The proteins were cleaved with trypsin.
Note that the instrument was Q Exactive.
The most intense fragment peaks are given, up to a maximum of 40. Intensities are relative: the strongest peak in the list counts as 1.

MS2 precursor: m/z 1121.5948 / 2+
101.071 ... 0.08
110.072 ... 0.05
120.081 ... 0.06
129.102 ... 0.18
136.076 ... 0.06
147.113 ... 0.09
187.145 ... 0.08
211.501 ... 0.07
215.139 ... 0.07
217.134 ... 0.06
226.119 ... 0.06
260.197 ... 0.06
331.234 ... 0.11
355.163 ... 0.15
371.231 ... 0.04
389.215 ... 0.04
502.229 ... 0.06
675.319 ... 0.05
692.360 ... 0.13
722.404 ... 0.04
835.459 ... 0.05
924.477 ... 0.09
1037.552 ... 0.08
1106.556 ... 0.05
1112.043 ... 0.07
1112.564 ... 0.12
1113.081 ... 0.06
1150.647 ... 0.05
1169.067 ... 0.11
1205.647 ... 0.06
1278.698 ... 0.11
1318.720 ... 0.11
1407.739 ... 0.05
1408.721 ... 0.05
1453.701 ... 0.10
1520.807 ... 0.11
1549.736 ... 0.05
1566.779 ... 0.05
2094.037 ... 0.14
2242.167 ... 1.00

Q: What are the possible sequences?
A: KIETSYLEQLISDYEVAIK, high

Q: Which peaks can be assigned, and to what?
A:
ion	m/z
immonium Q	101.071
y1-H2O	129.102
immonium Y	136.076
y1	147.113
y2	260.197
y3	331.234
b3	371.231
y6	722.404
b7	835.459
y8	924.477
y9	1037.552
prec-NH3^2+	1113.081
y10	1150.647
b10	1205.647
y11	1278.698
b11	1318.720
y12	1407.739
b13	1520.807